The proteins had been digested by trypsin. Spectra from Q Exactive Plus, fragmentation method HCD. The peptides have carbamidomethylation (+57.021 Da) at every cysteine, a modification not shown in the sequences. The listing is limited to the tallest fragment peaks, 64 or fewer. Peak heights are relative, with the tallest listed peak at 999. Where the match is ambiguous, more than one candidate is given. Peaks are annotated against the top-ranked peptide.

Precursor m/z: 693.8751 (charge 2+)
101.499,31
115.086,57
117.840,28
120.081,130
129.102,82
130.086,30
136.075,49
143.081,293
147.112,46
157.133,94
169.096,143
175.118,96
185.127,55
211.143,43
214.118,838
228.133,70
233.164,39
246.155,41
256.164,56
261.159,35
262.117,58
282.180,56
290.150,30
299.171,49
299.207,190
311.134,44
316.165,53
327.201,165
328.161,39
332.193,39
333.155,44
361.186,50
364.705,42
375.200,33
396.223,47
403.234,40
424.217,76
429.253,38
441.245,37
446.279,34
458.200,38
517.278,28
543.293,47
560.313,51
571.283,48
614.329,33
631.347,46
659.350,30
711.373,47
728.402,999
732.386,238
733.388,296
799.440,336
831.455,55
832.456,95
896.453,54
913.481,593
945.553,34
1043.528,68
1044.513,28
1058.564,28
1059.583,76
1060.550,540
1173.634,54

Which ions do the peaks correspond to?
175.12 y1
246.16 y2
560.31 y5
631.35 y6
728.40 y7
364.71 y7^2
799.44 y8
913.48 y9
1060.55 y10
1173.63 y11
143.08 b2
214.12 b3
327.20 b4
659.35 b7
614.33 y6-NH3
711.37 y7-NH3
1043.53 y10-NH3
571.28 b6-NH3
896.45 b10-H2O
115.09 a2
299.21 a4
157.13 internal-AL-CO
169.10 internal-AP
185.13 internal-AL
228.13 internal-QV
233.16 internal-LF-CO
256.16 internal-AAL
261.16 internal-LF
262.12 internal-FN
299.17 internal-QVA
332.19 internal-ALF
333.16 internal-FNA
375.20 internal-LFN
403.23 internal-AALF
120.08 imm F

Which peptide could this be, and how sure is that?
AAALFNAPASQVAR - 99%